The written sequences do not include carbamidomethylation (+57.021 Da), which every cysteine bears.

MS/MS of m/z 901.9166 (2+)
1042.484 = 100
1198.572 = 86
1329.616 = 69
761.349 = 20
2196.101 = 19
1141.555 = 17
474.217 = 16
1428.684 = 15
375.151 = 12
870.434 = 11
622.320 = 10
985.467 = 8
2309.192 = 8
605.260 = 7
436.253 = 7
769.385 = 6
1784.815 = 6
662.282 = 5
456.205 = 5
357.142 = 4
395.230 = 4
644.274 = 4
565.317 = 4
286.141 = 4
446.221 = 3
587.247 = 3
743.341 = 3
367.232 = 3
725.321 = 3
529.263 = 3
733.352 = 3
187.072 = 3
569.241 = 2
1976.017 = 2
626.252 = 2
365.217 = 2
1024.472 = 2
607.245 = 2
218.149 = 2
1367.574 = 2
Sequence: STGEVMGVGDTFGEAFAK, secure
Modifications: none
Theoretical neutral mass: 1801.8193 Da
Error: -0.3 ppm
Bonds covered: 12 of 17
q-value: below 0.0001
Species: Pseudomonas fluorescens
Precursor neutral mass: 1801.819 Da
Peak labels: 218.149 y2 +AK, 365.217 y3 +F, 436.253 y4 +A, 622.320 y6 +GE, 769.385 y7 +F, 870.434 y8 +T, 985.467 y9 +D, 1042.484 y10 +G, 1141.555 y11 +V, 1198.572 y12 +G, 1329.616 y13 +M, 1428.684 y14 +V, 375.151 b4, 474.217 b5 +V, 605.260 b6 +M, 662.282 b7 +G, 761.349 b8 +V, 1367.574 b14, 1024.472 y10-H2O, 357.142 b4-H2O, 456.205 b5-H2O, 587.247 b6-H2O, 644.274 b7-H2O, 743.341 b8-H2O, 446.221 a5, 733.352 a8, 187.072 GE internal, 286.141 GEV internal

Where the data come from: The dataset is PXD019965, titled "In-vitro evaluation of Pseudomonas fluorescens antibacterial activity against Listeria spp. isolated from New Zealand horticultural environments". Organism(s): Pseudomonas fluorescens. Sample details: material: cells; medium: BHI broth; time: 24 h growth; extract: whole-cell lysate, tryptic digest. Digestion: trypsin. Instrument for these spectra: TripleTOF 6600.